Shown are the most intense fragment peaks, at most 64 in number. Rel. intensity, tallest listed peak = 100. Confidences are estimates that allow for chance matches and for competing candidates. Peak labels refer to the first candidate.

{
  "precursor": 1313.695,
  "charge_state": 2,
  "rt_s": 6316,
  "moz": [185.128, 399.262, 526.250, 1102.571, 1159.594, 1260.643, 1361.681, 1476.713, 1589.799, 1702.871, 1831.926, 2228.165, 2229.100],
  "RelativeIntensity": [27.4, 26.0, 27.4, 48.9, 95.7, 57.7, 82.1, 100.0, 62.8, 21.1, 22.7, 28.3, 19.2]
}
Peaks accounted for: 1102.57 = y10; 1159.59 = y11 +G; 1260.64 = y12 +T; 1361.68 = y13 +T; 1476.71 = y14 +D; 1589.80 = y15 +L; 1702.87 = y16 +L; 1831.93 = y17 +E; 185.13 = b2 +AL; 399.26 = b4 +LT; 526.25 = internal-PEGLE
Plausible peptides:
1) ALLTPEGLELLDTTGPIESTTEVAR: fairly high, 90%
Mods: none | Formula: C114H192N28O42 | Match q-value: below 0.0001 | Precursor neutral mass: 2625.375 Da | Residues the ladder does not order: A1-L2, L3-T4, P5-L8, P16-R25

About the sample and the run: Organism of origin: Microbacterium sp. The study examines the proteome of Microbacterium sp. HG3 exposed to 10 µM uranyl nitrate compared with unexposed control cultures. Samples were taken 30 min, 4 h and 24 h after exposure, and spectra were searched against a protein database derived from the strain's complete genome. The sample: strain: HG3. Digested with trypsin. Spectrometer: Q Exactive HF.